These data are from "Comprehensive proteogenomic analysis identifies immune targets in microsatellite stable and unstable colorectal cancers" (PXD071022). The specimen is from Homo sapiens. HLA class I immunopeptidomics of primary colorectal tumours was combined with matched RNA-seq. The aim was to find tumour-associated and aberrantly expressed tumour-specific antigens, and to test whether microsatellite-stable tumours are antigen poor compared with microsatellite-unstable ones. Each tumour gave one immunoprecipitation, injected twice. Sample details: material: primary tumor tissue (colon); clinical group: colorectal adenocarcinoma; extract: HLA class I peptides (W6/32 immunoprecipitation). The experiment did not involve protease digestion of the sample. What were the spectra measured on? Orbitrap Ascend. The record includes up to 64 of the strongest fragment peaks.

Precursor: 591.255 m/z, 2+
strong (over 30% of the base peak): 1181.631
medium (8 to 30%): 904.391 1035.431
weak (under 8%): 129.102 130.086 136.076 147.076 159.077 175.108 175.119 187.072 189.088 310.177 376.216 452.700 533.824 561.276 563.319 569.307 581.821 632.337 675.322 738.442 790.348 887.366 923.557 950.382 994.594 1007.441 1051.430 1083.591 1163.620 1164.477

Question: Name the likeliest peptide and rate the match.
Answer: REFGANDNMGA, probability 99%

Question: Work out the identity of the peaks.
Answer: 147.076: y(2) | 452.700: b(8)(2+) | 561.276: b(5) | 675.322: b(6) | 790.348: b(7) | 887.366: b(8)-NH3 | 904.391: b(8) | 1007.441: a(9) | 1035.431: b(9)

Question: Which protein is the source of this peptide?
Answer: Polymeric immunoglobulin receptor (PIGR, P01833), residues 690 to 700.

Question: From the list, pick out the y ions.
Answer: y2.

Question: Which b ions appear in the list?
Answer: b5, b6, b7, b8 and b9.

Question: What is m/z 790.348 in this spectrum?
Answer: m/z: 790.348 | Ion: b(7) | Description: the first 7 residues (REFGAND), charge 1+